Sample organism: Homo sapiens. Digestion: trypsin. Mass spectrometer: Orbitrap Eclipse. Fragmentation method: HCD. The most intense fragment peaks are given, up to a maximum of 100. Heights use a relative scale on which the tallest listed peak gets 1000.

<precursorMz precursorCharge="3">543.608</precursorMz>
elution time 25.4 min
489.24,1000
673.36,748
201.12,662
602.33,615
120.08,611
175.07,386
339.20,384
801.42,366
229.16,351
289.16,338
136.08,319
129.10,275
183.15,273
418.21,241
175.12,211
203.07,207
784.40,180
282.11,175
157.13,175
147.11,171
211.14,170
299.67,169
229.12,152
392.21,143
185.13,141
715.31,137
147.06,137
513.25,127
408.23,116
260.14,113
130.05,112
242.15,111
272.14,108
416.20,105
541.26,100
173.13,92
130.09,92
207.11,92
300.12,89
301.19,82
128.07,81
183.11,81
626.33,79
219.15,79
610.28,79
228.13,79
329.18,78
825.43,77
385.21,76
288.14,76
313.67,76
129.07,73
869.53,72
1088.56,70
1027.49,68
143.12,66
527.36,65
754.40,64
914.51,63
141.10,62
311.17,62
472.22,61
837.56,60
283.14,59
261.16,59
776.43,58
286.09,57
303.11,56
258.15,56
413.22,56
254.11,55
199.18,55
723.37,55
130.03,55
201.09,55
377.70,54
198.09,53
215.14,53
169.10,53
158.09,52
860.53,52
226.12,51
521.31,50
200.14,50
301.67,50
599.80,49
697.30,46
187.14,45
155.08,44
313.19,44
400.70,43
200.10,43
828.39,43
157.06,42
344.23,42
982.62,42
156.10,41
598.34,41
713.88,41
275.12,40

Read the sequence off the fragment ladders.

The neutral mass is 1627.802 Da for the 3+ precursor at m/z 543.608.

In the y series, reading runs from the C-terminus and begins at water plus a proton (19.018):
y1 175.12: +156.10 = R
y2 289.16: +114.04 = N
y3 418.21: +129.05 = E
y4 489.24: +71.03 = A
y5 602.33: +113.09 = L/I
y6 673.36: +71.03 = A
y7 801.42: +128.06 = Q
y8 914.51: +113.09 = L/I
y? 1088.56: +174.05 = possibly S + S
From the last y ion to the intact peptide (MH+): 540.25 = an unassigned stretch

b series, reading in from the N-terminus, initial value a proton (1.007):
b2 203.07: +202.06 = a gap, perhaps A + M, or D + S
b3 300.12: +97.05 = P
b5 541.26: +241.14 = a gap, perhaps L/I + Q
b? 715.31: +174.05 = possibly S + S
b? 828.39: +113.08 = L/I
b? 1027.49: +199.10 = a gap, perhaps A + Q

The steps fix [202.06 Da]P[241.14 Da][174.05 Da]LQALAENR, where a mass stands for residues that they leave open. Leu and Ile weigh the same, so both are written L.

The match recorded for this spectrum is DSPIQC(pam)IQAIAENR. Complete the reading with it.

The gap of 202.06 is DS, calculated 202.059.
The gap of 241.14 is IQ, calculated 241.143.
The gap of 174.05 is C(pam), calculated 174.046.
Total: 1627.799 Da calculated, 1627.802 Da from the precursor.

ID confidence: 90%
Peak labels: 157.13 (internal AI-CO), 158.09 (y1-NH3), 175.07 (a2), 175.12 (y1), 183.15 (internal PI-CO), 185.13 (internal AI), 200.10 (internal QA), 201.09 (internal AE), 203.07 (b2), 211.14 (internal PI), 242.15 (internal IQ), 260.14 (internal C(pam)I-CO), 272.14 (y2-NH3), 275.12 (internal QC(pam)-CO), 282.11 (b3-H2O), 288.14 (internal C(pam)I), 289.16 (y2), 300.12 (b3), 301.67 (y5++), 303.11 (internal QC(pam)), 313.19 (internal IQA), 339.20 (internal PIQ), 385.21 (internal AIAE), 392.21 (y7-H2O++), 416.20 (internal IQC(pam)), 418.21 (y3), 472.22 (y4-NH3), 489.24 (y4), 513.25 (internal PIQC(pam)), 541.26 (b5), 599.80 (y10-H2O++), 602.33 (y5), 626.33 (internal PIQC(pam)I), 673.36 (y6), 697.30 (b6-H2O), 713.88 (y12++), 715.31 (b6), 754.40 (internal PIQC(pam)IQ), 784.40 (y7-NH3), 801.42 (y7), 828.39 (b7), 914.51 (y8), 1027.49 (b9), 1088.56 (y9)